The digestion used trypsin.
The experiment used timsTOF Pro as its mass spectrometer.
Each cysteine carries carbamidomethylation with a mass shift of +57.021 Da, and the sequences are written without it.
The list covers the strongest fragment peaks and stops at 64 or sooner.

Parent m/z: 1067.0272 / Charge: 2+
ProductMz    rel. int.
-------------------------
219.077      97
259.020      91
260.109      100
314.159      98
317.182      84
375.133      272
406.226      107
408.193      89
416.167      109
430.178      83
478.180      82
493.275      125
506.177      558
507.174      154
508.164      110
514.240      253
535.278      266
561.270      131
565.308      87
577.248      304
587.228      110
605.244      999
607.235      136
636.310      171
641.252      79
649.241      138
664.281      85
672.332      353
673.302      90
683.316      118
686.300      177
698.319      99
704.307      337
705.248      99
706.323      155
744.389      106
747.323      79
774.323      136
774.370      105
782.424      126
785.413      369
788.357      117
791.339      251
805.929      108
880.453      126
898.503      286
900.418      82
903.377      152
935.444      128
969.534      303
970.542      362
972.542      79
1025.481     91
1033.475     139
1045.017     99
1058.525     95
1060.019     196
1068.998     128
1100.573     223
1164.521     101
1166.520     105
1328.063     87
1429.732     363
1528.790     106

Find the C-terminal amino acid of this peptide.
The residue is lysine (K).

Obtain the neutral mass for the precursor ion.
The value is 2132.040 Da, the product of (m/z − 1.00728) and 2.

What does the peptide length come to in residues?
It has 19 residues.

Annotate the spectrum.
406.226 = y4 | 535.278 = y5 | 672.332 = y6 | 785.413 = y7 | 898.503 = y8 | 969.534 = y9 | 1100.573 = y10 | 1429.732 = y13 | 1528.790 = y14 | 260.109 = b2 | 375.133 = b3 | 506.177 = b4 | 605.244 = b5 | 704.307 = b6 | 791.339 = b7 | 1033.475 = b9 | 1164.521 = b10 | 317.182 = y3-H2O | 805.929 = y15-NH3++ | 587.228 = b5-H2O | 686.300 = b6-H2O | 478.180 = a4 | 577.248 = a5 | 1058.525 = prec-NH3++ | 493.275 = internal IIHE | 970.542 = y9 isotope

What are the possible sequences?
CVDMVVSELMAIIHEATSK, confident

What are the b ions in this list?
b2, b3, b4, b5, b6, b7, b9 and b10.

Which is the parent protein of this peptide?
dynamin GTPase (XAT740_LOCUS1673, A0A813QZF9, Adineta ricciae), residues 440 to 458 (other genes whose proteins hold it: 1).